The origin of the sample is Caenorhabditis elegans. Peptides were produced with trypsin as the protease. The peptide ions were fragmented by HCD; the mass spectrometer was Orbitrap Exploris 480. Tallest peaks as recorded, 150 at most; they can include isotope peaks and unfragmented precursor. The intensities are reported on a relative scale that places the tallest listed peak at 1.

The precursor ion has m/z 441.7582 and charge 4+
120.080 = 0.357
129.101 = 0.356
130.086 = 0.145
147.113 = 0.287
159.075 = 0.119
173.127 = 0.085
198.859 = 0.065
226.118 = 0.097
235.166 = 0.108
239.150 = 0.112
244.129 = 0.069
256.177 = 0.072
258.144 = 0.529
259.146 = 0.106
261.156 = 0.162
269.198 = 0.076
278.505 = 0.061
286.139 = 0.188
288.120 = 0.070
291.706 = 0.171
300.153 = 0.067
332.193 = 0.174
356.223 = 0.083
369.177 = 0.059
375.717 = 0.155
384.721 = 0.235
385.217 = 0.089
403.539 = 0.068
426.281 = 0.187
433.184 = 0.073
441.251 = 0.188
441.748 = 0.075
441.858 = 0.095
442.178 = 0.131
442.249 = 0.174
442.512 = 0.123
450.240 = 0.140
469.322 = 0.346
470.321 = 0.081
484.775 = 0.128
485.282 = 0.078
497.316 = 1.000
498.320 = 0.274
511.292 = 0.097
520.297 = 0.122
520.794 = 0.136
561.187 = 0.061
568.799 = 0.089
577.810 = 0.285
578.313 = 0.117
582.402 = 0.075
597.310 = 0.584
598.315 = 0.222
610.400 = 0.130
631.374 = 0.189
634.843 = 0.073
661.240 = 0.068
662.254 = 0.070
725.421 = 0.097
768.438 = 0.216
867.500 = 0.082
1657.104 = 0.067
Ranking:
#1 VRLGALDATVHTVVANK (near certain)
Modified residues: none | Elemental formula: C77H134N24O23 | Calculated mass: 1763.0054 Da | Error: -0.9 ppm | Share of listed intensity explained: 59% | Backbone bonds with an ion: 12 of 16 | Source protein: Protein disulfide-isomerase A6 homolog (pdi-6, Q11067) | Species: Caenorhabditis elegans | Measured neutral mass: 1763.004 Da | Stretches of unproven order: V1-R2, L3-G4, T12-V14
Annotated peaks:
- y1+, 147.113
- y2+, 261.156
- y3+, 332.193
- y6+, 631.374
- y7+, 768.438
- y7++, 384.721
- y8+, 867.500
- y9++, 484.775
- y10++, 520.297
- y11++, 577.810
- b2+, 256.177
- b4+, 426.281
- b5+, 497.316
- b6+, 610.400
- b7+, 725.421
- y1-H2O+, 129.101
- y1-NH3+, 130.086
- y2-NH3+, 244.129
- y7-H2O++, 375.717
- y10-H2O++, 511.292
- y11-H2O++, 568.799
- b2-NH3+, 239.150
- b2-NH3++, 120.080
- a5+, 469.322
- a6+, 582.402
- int(DAT), 288.120
- int(ALD), 300.153
- a5+ M+1, 470.321
- b5+ M+1, 498.320
- y10++ M+1, 520.794
- y11++ M+1, 578.313